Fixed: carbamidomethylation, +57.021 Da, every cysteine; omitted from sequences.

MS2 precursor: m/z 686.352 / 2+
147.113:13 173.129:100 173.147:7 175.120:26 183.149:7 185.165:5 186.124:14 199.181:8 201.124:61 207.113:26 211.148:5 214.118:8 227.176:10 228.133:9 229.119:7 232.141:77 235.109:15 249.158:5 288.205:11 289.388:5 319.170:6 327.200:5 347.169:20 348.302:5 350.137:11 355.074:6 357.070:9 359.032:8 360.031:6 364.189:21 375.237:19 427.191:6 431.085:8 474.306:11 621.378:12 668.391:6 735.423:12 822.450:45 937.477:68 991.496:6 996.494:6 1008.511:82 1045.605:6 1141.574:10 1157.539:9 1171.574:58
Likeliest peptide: SLYADSNFVSIR, probability 99%
Mods: none
Molecular formula: C61H94N16O20
Monoisotopic mass: 1370.6830 Da
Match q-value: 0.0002
Measured neutral mass: 1370.689 Da
Order not shown by the fragments: S1-L2
Peak identities: a2 = 173.129, y1 = 175.120, b2 = 201.124, internal YA-CO = 207.113, internal YA = 235.109, y2 = 288.205, internal YAD = 350.137, b3 = 364.189, y3 = 375.237, y4 = 474.306, y5 = 621.378, y6 = 735.423, y7 = 822.450, y8 = 937.477, y9-NH3 = 991.496, y9 = 1008.511, y10 = 1171.574

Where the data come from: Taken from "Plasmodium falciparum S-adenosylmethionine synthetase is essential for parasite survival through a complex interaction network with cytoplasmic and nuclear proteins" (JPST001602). The sample: organism: Plasmodium falciparum; strain: NF54; extract: streptavidin pull-down of biotinylated proteins; method: nanoLC-MS/MS Orbitrap Exploris 480 DDA positive mode. Digested with trypsin. Peptide fragmentation: HCD.